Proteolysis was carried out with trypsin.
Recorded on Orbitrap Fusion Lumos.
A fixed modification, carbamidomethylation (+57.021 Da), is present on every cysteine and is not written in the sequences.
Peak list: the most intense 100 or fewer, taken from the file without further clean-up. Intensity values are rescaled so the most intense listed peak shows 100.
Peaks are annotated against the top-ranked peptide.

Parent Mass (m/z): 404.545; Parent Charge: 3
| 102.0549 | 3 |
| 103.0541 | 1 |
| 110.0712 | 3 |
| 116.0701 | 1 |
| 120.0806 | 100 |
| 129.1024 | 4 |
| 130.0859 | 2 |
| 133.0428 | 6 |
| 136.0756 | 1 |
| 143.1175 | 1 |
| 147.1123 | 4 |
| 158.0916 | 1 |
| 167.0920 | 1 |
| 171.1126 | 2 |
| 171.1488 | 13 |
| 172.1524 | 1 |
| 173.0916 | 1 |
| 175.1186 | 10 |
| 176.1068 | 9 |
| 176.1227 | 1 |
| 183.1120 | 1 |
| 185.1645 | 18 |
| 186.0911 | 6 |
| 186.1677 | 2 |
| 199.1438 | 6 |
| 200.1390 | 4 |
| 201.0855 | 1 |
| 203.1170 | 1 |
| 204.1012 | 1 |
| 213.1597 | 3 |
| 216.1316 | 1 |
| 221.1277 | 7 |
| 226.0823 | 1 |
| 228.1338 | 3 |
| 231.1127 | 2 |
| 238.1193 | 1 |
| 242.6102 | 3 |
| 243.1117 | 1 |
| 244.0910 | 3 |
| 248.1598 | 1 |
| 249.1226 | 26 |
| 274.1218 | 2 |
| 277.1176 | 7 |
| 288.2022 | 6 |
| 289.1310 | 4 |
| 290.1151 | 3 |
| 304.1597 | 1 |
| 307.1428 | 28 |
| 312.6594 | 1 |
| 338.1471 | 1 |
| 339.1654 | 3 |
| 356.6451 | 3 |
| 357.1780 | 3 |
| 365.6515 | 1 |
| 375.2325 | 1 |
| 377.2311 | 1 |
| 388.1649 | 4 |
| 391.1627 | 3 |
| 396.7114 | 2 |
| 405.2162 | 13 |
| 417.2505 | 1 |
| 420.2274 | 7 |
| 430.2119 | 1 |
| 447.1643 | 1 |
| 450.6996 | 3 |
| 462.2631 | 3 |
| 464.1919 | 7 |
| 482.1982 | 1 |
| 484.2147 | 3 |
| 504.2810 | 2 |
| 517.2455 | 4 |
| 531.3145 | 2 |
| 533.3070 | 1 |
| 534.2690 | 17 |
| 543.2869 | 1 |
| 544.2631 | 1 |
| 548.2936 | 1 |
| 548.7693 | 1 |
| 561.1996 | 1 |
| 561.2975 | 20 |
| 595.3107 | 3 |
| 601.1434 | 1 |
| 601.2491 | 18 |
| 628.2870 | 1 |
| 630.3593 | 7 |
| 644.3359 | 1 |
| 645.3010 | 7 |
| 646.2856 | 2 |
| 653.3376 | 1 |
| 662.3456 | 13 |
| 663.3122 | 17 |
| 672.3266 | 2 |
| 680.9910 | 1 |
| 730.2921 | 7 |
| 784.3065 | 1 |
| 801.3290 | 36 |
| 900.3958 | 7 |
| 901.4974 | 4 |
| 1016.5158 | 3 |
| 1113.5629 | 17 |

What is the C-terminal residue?
Arginine, written R.

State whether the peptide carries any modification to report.
Nope.

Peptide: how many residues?
10 residues.

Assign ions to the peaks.
y6 (801.3290), y4 (601.2491), a2 (185.1645), y1 (175.1186), y3 (464.1919), y7 (900.3958), y5 (730.2921), imm. C(cam) (133.0428), b2 (213.1597), imm. H (110.0712), y5-18^2 (356.6451), imm. E (102.0549), y7^2 (450.6996), a2 iso1 (186.1677), y1-17 (158.0916), y2 (304.1597), int. AEH (338.1471), y5^2 (365.6515), y3-17 (447.1643), y6-17 (784.3065), y1 iso1 (176.1227)

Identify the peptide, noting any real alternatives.
LVVVAEHCER
How sure: 0.99